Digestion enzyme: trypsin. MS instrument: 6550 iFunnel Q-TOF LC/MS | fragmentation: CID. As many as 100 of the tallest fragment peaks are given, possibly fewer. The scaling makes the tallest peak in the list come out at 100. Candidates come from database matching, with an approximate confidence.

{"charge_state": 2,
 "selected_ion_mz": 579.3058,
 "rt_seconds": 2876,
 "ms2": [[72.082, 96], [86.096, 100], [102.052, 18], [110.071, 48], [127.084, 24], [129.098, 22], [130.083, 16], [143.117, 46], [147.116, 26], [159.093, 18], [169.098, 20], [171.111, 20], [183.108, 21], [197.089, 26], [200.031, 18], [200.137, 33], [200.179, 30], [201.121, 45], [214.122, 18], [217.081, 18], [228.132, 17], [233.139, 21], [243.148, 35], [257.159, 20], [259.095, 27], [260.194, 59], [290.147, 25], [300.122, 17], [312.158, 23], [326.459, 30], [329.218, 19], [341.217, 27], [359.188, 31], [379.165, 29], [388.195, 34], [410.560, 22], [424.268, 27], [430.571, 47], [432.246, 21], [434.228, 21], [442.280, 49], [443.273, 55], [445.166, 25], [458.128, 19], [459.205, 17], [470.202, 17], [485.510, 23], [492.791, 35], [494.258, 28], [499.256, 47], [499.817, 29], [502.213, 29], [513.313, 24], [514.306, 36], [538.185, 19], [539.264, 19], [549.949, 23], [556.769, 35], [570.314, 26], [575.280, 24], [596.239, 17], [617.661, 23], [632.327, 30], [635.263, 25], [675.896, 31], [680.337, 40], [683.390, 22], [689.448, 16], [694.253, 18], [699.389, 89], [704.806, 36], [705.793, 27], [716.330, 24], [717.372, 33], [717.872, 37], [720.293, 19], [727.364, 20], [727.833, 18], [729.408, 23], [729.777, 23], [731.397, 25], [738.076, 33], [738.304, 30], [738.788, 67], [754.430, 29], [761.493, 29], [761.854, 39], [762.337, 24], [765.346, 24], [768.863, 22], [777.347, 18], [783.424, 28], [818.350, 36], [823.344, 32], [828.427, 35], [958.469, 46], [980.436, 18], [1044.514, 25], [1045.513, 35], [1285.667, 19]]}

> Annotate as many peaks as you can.
y4: 442.280
y5 +A: 513.313
y5 2+: 257.159
y6 +W: 699.389
y7 +E: 828.427
y9 +SE: 1044.514
b2 +IS: 201.121
b4 +EE: 459.205
b6 +WA: 716.330
b2-H2O: 183.108
b3-H2O: 312.158
immonium V: 72.082
immonium L/I: 86.096
immonium W: 159.093

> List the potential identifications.
ISEEWAPAVR - probable, 90%

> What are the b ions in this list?
b2, b4 and b6.

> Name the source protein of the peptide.
Peptidase M20 dimerisation domain-containing protein (L484_020178, W9QVS6, Morus notabilis), residues 330 to 339.

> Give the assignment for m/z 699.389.
The peak at m/z 699.389 belongs to y6, i.e. the last 6 residues (WAPAVR), charge 1+.

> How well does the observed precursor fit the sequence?
Calculated m/z 579.3011 implies an error of +8.1 ppm.